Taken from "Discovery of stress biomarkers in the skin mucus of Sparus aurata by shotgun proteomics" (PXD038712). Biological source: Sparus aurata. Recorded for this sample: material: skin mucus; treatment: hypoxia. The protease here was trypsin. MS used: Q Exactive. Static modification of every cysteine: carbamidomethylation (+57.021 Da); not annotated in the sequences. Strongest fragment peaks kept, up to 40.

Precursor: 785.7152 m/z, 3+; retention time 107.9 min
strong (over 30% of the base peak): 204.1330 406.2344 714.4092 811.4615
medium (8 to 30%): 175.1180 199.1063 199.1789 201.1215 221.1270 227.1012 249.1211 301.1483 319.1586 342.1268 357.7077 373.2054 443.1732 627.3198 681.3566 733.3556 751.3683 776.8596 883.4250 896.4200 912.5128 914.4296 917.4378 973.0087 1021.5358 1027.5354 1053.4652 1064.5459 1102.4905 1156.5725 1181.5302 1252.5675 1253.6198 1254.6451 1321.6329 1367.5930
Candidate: GMPGPAGGLGGSYPEDTPPIETVR
Confidence in the match: fairly confident, 90%
Also possible: -
Monoisotopic mass: 2354.1213 Da; Precursor mass error: +1.1 ppm; Matched intensity: 55%; Bond coverage: 7 of 23; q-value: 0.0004; From protein: Alpha-2-macroglobulin bait region domain-containing protein (LOC115568978, A0A671UBV1); Protein positions: 718-741; Taxon: Sparus aurata; Peptide ends: one end was not made by the enzyme; Order not fixed by the main ion series: G1-Y13, P19-V23
Peak identities: 175.1180 (y1); 714.4092 (y6); 357.7077 (y6^2); 811.4615 (y7); 406.2344 (y7^2); 912.5128 (y8); 1027.5354 (y9); 1156.5725 (y10); 1253.6198 (y11); 627.3198 (y11^2); 1102.4905 (b13); 914.4296 (y18-NH3^2); 1181.5302 (b14-H2O); 199.1063 (internal TP); 201.1215 (internal TV); 227.1012 (internal PE); 342.1268 (internal PED); 443.1732 (internal PEDT)